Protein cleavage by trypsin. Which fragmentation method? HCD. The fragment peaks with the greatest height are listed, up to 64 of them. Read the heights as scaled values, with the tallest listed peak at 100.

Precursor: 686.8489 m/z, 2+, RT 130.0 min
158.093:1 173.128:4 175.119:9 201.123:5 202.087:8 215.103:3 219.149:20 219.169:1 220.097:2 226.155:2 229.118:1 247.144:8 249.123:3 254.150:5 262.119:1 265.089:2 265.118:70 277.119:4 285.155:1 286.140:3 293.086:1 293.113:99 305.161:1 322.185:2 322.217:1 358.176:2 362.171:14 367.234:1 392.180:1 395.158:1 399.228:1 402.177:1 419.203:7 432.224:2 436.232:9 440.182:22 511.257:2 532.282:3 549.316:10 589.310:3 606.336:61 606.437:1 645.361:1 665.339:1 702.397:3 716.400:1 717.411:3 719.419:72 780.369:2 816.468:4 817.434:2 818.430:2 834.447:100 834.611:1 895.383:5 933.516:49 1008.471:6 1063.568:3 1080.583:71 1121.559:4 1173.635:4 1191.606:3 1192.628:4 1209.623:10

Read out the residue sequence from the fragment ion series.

The precursor ion at m/z 686.8489 carries charge 2+, so its neutral mass is 1371.683 Da.

The y series goes from the C-terminus, and its starting value is water plus a proton (19.018):
y1 175.119: +156.101 = R
y2 322.185: +147.066 = F
y3 436.232: +114.047 = N
y4 549.316: +113.084 = L/I
y5 606.336: +57.020 = G
y6 719.419: +113.083 = L/I
y7 834.447: +115.028 = D
y8 933.516: +99.069 = V
y9 1080.583: +147.067 = F
y10 1209.623: +129.040 = E
Step from the last y ion to MH+: 163.07 = Y

We read the b series from the N-terminus, starting from a proton (1.007):
b2 293.113: +292.106 = a gap (could be E + Y, in either order)
b3 440.182: +147.069 = F

Spectrum assigned to YEFVDLGLNFR (calc. 1371.682 Da). The steps do not tell L from I, so the letters chosen there are not shown by the ladders.

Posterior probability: 0.99
Peaks accounted for: y1 = 175.119 | y2 = 322.185 | y3 = 436.232 | y4 = 549.316 | y5 = 606.336 | y6 = 719.419 | y7 = 834.447 | y8 = 933.516 | y9 = 1080.583 | y10 = 1209.623 | b2 = 293.113 | b3 = 440.182 | y1-NH3 = 158.093 | y2-NH3 = 305.161 | y3-NH3 = 419.203 | y4-NH3 = 532.282 | y5-NH3 = 589.310 | y6-NH3 = 702.397 | y10-H2O = 1191.606 | a2 = 265.118 | internal DL-CO = 201.123 | internal VD = 215.103 | internal FV-CO = 219.149 | internal DL = 229.118 | internal FV = 247.144 | internal EF-CO = 249.123 | internal NF = 262.119 | internal EF = 277.119 | internal GLN = 285.155 | internal DLG = 286.140 | internal FVD = 362.171 | internal GLNF = 432.224